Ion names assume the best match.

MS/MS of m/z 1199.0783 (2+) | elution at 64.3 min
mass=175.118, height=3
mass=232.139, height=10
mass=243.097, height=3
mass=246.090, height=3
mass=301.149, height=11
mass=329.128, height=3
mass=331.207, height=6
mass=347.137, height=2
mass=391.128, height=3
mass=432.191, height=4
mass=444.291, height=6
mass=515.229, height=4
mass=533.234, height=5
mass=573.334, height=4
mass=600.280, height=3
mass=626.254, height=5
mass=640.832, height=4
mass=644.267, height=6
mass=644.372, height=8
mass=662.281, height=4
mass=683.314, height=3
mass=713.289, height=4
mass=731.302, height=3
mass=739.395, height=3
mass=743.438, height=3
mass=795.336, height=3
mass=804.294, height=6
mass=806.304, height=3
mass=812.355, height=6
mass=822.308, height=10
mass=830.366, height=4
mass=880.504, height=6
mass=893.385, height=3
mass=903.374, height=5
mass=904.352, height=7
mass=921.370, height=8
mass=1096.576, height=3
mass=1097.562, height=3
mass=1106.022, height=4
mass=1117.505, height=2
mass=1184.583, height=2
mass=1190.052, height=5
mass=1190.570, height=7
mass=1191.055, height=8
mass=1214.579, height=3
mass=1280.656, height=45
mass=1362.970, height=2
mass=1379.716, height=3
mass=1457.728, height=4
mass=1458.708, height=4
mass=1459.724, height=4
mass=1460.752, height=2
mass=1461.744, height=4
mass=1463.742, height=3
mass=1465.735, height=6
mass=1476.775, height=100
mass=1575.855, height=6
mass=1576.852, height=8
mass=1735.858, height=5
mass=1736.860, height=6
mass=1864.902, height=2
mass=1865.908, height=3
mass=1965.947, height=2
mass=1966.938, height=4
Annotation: 175.118 y1, 232.139 y2, 331.207 y3, 444.291 y4, 573.334 y5, 644.372 y6, 743.438 y7, 880.504 y8, 1096.576 y10, 1280.656 y12, 640.832 y12^2, 1379.716 y13, 1476.775 y14, 1575.855 y15, 1735.858 y16, 1864.902 y17, 1965.947 y18, 1106.022 y20^2, 301.149 b3, 432.191 b4, 533.234 b5, 662.281 b6, 822.308 b7, 921.370 b8, 1117.505 b10, 515.229 b5-H2O, 644.267 b6-H2O, 804.294 b7-H2O, 903.374 b8-H2O, 904.352 b8-NH3, 893.385 a8, 1190.052 precursor-H2O^2, 1190.570 precursor-NH3^2, 246.090 int. NM, 329.128 int. NMT-H2O, 347.137 int. NMT, 391.128 int. TEC[+57.0215], 1576.852 y15 iso1, 1736.860 y16 iso1, 1865.908 y17 iso1, 1966.938 y18 iso1
Likeliest peptide: SVNMTEC[+57.0215]VPVPSSEHVAEIVGR
How sure: 99%
Also possible: nothing close
Monoisotopic mass: 2396.1464 Da
Backbone bonds with an ion: 18 of 21
Neutral mass: 2396.142 Da

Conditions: Source species: Homo sapiens. Proteins were subjected to digestion with trypsin. Fragmentation type: HCD.